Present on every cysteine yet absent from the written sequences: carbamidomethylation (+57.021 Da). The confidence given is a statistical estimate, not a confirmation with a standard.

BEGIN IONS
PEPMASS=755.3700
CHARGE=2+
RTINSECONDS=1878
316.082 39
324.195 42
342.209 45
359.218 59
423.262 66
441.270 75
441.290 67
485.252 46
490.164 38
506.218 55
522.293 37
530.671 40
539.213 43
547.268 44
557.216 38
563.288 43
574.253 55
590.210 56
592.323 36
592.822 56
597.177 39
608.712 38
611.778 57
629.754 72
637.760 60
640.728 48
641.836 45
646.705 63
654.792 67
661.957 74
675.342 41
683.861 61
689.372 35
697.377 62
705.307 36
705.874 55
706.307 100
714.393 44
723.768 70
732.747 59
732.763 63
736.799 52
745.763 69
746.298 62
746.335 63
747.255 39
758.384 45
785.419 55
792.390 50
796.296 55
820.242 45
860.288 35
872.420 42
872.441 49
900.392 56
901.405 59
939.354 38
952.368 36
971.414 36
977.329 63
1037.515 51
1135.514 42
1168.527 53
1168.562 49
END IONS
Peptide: EVLVVNS(+79.97)QGEISR
Probability: 65%
Other contenders: EVLVVNSQGEIS(+79.97)R - 30%
The doubt is over which residue is modified.
Protein match: Nucleosome-remodeling factor subunit BPTF (BPTF, Q12830)
Fragment annotation, assuming the first:
1168.53	y10
342.21	b3
441.27	b4
1135.51	b10
758.38	y7-98
872.42	y8-98
592.32	y11-98^2
324.20	b3-18
423.26	b4-18
1037.52	b10-98

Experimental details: Material from Homo sapiens was analysed. Conditions of this sample: strain: HEK293T; material: cell lysate; extract: TiO2 phosphopeptide enrichment. The digesting enzyme was trypsin.